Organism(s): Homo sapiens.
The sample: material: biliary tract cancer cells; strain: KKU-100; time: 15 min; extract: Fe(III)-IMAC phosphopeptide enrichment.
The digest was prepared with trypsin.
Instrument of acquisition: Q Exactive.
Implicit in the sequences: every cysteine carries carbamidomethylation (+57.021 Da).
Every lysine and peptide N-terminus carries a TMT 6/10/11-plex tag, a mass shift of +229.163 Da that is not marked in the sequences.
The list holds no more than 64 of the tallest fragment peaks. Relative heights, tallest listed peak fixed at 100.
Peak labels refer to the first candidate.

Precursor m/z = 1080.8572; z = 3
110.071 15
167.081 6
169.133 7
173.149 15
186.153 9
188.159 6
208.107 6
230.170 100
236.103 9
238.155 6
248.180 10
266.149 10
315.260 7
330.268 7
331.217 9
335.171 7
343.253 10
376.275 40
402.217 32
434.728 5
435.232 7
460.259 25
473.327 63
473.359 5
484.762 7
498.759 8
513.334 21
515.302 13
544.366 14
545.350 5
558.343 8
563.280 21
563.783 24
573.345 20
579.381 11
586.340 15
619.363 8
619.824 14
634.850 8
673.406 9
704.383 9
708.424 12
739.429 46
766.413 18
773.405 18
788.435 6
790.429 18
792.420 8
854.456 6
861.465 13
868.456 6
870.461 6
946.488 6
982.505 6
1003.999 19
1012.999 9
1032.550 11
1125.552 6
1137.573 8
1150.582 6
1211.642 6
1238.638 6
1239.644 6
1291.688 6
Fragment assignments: y1 +K = 376.28, y2 +H = 513.33, y4 +PE = 739.43, y5 +D = 854.46, y8 +PAD = 1137.57, b2 +GD = 402.22, b3 +L = 515.30, b4 +A = 586.34, b6 +FG = 790.43, b7 +A = 861.47, b11 2+ = 634.85, b14-H3PO4 2+ = 766.41, a4 = 558.34, immonium H = 110.07, tag ion = 230.17
Sequences that fit:
1) GDLAFGAPGPRPPS[Phospho]PFDDPADDPEHK - probable
Theoretical neutral mass: 3239.5331 Da
Mass error: +5.2 ppm
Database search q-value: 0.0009
Protein match: Mediator of RNA polymerase II transcription subunit 12 (MED12, Q93074)
Protein positions: 622-647
Protein's organism: Homo sapiens
Observed mass: 3239.550 Da
Stretches of unproven order: G1-D2, F5-G6, P8-R11, P12-D18, P19-D21, P23-E24